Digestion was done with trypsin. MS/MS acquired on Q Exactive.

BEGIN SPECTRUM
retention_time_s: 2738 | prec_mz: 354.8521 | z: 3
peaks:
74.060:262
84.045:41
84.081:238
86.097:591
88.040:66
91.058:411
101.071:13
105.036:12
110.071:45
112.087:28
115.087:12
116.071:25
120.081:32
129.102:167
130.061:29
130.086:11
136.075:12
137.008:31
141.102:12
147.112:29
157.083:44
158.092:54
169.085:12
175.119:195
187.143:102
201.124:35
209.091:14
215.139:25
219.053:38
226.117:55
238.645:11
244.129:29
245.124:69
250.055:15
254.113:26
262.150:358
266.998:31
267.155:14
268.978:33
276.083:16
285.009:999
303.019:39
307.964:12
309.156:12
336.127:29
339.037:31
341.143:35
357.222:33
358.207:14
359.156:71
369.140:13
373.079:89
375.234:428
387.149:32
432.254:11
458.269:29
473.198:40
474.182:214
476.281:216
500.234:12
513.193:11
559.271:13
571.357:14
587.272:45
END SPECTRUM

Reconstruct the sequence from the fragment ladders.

Precursor at m/z 354.8521 and 3+, hence neutral mass 1061.534 Da.

y series, C-terminal end first, starting from the mass of water plus a proton (19.018):
y1 175.119: +156.101 = R
y2 262.150: +87.031 = S
y3 375.234: +113.084 = L/I
y4 476.281: +101.047 = T
Delta mass, final y ion to intact peptide (MH+): 586.26 = unidentified residues

b series, reading in from the N-terminus, initial value a proton (1.007):
b2 244.129: +243.122 = a gap, perhaps D + K, or R + S
b3 359.156: +115.027 = D
b4 474.182: +115.026 = D
b5 587.272: +113.090 = L/I

Reading, N- to C-terminus: [gap 243.122]DDLTLSR (unresolved stretches are given as masses). L = Leu or Ile.

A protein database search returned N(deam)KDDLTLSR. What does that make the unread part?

243.122 Da is N(deam)K, whose residues add up to 243.122.
Whole peptide: calculated 1061.535 Da, measured 1061.534.

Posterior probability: 0.98
Labelled peaks: 175.119 -> y1, 262.150 -> y2, 375.234 -> y3, 476.281 -> y4, 238.645 -> y4^2, 244.129 -> b2, 359.156 -> b3, 474.182 -> b4, 587.272 -> b5, 158.092 -> y1-NH3, 245.124 -> y2-NH3, 357.222 -> y3-H2O, 358.207 -> y3-NH3, 458.269 -> y4-H2O, 571.357 -> y5-H2O, 226.117 -> b2-H2O, 341.143 -> b3-H2O, 88.040 -> a1, 559.271 -> a5, 187.143 -> int LT-CO, 201.124 -> int LS, 215.139 -> int LT, 74.060 -> imm(T), 84.081 -> imm(K-NH3), 86.097 -> imm(L/I), 112.087 -> imm(R-NH3)